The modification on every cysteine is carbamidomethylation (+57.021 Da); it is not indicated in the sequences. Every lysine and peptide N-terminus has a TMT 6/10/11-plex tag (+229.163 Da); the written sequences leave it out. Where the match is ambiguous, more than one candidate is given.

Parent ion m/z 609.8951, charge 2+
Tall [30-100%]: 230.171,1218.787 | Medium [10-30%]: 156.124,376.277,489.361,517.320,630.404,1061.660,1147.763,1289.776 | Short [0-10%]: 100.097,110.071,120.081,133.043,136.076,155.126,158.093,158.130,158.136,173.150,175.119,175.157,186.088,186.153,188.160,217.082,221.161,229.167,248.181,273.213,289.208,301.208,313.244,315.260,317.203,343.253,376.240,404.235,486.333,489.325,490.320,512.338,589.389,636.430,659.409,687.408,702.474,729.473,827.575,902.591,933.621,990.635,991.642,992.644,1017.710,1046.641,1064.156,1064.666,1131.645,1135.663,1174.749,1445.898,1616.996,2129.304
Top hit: SSILVNK, probability 99%
Molecular formula: C49[13C]8H101N11[15N]2O15
Precursor mass error: +0.6 ppm
Intensity explained: 50%
Neutral mass: 1217.776 Da
Stretches of unproven order: none
Fragment annotation:
230.171,whole tag
289.208,a(1)
317.203,b(1)
376.240,a(2)
376.277,y(1)
404.235,b(2)
489.325,a(3)
490.320,y(2)
517.320,b(3)
589.389,y(3)
630.404,b(4)
702.474,y(4)
729.473,b(5)
902.591,y(6)
1218.787,precursor

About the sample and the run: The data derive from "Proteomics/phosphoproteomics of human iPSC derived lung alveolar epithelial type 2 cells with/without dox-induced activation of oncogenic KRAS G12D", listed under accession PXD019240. In terms of species, the sample is from Homo sapiens. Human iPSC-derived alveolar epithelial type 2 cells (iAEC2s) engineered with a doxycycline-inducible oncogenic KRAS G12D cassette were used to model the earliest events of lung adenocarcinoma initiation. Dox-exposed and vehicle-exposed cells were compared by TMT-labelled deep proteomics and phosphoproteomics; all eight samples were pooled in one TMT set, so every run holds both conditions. Sample details: strain: iPSC line with NKX2-1 GFP and SFTPC tdTomato reporters; material: iPSC-derived alveolar epithelial type 2 cells; genotype: doxycycline-inducible KRAS G12D in AAVS1; extract: whole proteome; tmt mix: doxycycline vs vehicle. Digest: trypsin. MS/MS acquired on Q Exactive HF-X. Fragment m/z values are singly charged equivalents where a charge could be assigned, and as recorded otherwise.